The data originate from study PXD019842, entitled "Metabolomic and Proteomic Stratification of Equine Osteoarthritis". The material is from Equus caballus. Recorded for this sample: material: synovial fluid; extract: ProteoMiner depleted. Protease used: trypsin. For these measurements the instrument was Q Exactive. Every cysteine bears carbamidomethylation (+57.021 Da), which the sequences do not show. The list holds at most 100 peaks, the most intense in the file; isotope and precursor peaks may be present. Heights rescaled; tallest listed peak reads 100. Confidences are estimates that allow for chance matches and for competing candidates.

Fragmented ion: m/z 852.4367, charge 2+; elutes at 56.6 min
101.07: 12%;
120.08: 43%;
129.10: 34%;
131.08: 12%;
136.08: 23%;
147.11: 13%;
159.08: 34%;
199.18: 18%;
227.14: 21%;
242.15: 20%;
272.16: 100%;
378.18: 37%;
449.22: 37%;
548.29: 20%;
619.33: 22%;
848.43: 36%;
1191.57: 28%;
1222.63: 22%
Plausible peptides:
- SALLQDDITQAVACAK - secure, 99%
Monoisotopic mass: 1702.8560 Da
Error: +1.7 ppm
Intensity explained: 76%
Bonds covered: 9 of 15
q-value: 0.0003
Taxon: Equus caballus
Precursor neutral mass: 1702.859 Da
Cleavage: one end was not made by the enzyme
Peak identities: b3 (272.16), y4 (449.22), y3 (378.18), y8 (848.43), b2 (159.08), y1-18 (129.10), y11 (1191.57), y6 (619.33), internal-LQ (242.15), y5 (548.29), y1 (147.11), imm Q (101.07), a2 (131.08)